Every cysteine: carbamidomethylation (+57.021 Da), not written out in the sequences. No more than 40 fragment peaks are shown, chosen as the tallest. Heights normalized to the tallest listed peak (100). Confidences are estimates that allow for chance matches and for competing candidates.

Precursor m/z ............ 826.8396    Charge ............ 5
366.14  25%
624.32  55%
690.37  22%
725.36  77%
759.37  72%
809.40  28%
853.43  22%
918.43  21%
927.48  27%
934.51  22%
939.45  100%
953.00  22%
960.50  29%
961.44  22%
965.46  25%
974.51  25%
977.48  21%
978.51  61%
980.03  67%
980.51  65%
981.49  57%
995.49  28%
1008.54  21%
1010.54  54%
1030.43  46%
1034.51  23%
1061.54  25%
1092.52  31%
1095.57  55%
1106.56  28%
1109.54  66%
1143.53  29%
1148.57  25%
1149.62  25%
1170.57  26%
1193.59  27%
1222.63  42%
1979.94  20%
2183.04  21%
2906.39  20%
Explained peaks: 624.32: y6 | 725.36: y7 +T | 853.43: y8 +Q | 981.49: y9 +Q | 1109.54: y10 +Q | 1222.63: y11 +L | 1092.52: y10-NH3 | 809.40: y14-H2O++
Peptide: FASFIDKVQFLEQQNKVLETKWNLLQQQTTTTSSK at M+1 (confidence 60%)

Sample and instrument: Organism of origin: Homo sapiens. Experimental condition: material: urine; method: MStern blot, Q Exactive, 75 min gradient, DDA. The peptides result from digestion with trypsin. Fragmentation = HCD.